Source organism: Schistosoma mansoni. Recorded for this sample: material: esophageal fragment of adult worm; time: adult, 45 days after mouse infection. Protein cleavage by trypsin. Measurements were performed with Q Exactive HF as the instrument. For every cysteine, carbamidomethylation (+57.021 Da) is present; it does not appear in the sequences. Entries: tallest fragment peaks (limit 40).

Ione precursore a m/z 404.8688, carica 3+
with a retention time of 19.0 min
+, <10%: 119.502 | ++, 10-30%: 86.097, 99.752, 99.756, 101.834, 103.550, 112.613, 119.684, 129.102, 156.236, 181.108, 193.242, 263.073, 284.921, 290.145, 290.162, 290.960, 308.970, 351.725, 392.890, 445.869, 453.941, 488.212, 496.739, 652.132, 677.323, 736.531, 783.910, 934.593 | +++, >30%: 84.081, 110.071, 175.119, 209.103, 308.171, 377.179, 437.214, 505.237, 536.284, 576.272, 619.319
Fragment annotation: 110.071 is imm(H), 175.119 is y1, 181.108 is a2, 209.103 is b2, 290.145 is y2, 290.162 is b3-H2O, 308.171 is b3, 377.179 is y3, 437.214 is b4, 488.212 is y4-NH3, 505.237 is y4, 536.284 is b5, 576.272 is y5, 619.319 is b6-H2O, 677.323 is y6
Putative peptide: HAVEVTAQSDR
Confidence: 99%
Competing matches: none
Chemical formula: C49H81N17O19
Calculated monoisotopic mass: 1211.5895 Da
Error: -4.0 ppm
Intensity explained: 62%
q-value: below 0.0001
Protein: H(+)-transporting two-sector ATPase (A0A3Q0KP48)
Residues: 555-565
Species: Schistosoma mansoni
Neutral mass: 1211.585 Da
Order not shown by the fragments: H1-A2